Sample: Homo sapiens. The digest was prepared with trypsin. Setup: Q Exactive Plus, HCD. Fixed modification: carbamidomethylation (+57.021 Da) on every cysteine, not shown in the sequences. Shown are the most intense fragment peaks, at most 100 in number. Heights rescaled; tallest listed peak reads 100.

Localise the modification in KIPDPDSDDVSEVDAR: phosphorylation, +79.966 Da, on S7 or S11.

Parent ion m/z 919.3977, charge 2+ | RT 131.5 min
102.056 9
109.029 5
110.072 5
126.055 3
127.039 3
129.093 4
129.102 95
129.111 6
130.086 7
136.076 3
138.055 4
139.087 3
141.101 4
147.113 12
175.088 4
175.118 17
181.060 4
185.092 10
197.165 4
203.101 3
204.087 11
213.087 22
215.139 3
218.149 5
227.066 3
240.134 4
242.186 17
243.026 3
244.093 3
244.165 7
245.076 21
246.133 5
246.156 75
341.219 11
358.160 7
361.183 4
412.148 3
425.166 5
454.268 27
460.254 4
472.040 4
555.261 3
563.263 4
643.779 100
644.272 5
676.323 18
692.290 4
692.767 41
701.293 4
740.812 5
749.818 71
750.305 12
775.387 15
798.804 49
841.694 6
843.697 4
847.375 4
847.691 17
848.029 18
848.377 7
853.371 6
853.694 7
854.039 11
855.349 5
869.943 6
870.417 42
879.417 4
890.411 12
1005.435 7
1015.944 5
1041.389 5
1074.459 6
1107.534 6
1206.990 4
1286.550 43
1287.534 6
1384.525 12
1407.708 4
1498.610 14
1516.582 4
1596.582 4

The site is S7, that is, KIPDPDS(+79.97)DDVSEVDAR. Looking at y(6) at 676.323, y(7) at 775.387 and y(8) at 890.411, the match is with S7, not with S11.

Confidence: confident
Assigned peaks:
y(1)	175.118
y(2)	246.156
y(3)	361.183
y(4)	460.254
y(6)	676.323
y(7)	775.387
y(8)	890.411
y(9)	1005.435
y(12)	1384.525
y(12)(2+)	692.767
y(14)(2+)	798.804
y(15)(2+)	855.349
b(2)	242.186
b(4)	454.268
y(10)-H3PO4	1074.459
y(12)-H3PO4	1286.550
y(12)-H3PO4(2+)	643.779
y(13)-H3PO4(2+)	701.293
y(14)-H3PO4	1498.610
y(14)-H3PO4(2+)	749.818
prec-H3PO4(2+)	870.417
internal PD-CO	185.092
internal PD	213.087
internal PDPD	425.166
Imm-E	102.056